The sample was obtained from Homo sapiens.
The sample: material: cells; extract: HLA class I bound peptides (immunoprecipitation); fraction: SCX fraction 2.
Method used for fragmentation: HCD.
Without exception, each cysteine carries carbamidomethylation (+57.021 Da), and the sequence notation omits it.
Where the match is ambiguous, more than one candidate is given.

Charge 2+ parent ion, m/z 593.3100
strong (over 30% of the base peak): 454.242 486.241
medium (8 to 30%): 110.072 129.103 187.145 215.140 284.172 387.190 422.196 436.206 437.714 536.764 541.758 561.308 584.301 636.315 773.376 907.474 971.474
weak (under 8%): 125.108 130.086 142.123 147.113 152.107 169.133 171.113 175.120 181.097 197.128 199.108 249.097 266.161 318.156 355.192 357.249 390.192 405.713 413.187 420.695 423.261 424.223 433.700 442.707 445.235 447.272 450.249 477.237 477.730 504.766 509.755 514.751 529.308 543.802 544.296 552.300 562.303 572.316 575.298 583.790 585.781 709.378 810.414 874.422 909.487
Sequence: LTPTHGEM[+15.9949]RK [high]
Mods: oxidation on M8 | Theoretical neutral mass: 1184.5972 Da | Matched intensity: 72% | Protein match: ATP-binding cassette sub-family F member 1 (ABCF1, Q8NE71) | Position in protein: 675-684 | Neutral mass: 1184.605 Da | Order not shown by the fragments: G6-E7, M8-R9
Peak identities: 486.241 [y8²⁺], 454.242 [y8-CH4SO²⁺], 387.190 [y6²⁺], 187.145 [a2], 110.072 [immonium H], 971.474 [y8], 584.301 [prec-H2O²⁺], 536.764 [y9²⁺], 636.315 [y5], 907.474 [y8-CH4SO], 561.308 [prec-CH4SO²⁺], 215.140 [b2], 129.103 [y1-H2O], 437.714 [y7²⁺], 773.376 [y6], 355.192 [y6-CH4SO²⁺], 572.316 [y5-CH4SO], 199.108 [internal-TP], 477.237 [y8-H2O²⁺], 504.766 [y9-CH4SO²⁺], 147.113 [y1], 450.249 [y3], 709.378 [y6-CH4SO], 171.113 [internal-TP-CO], 874.422 [y7], 477.730 [y8-NH3²⁺], 130.086 [y1-NH3], 197.128 [b2-H2O], 181.097 [internal-TP-H2O], 405.713 [y7-CH4SO²⁺]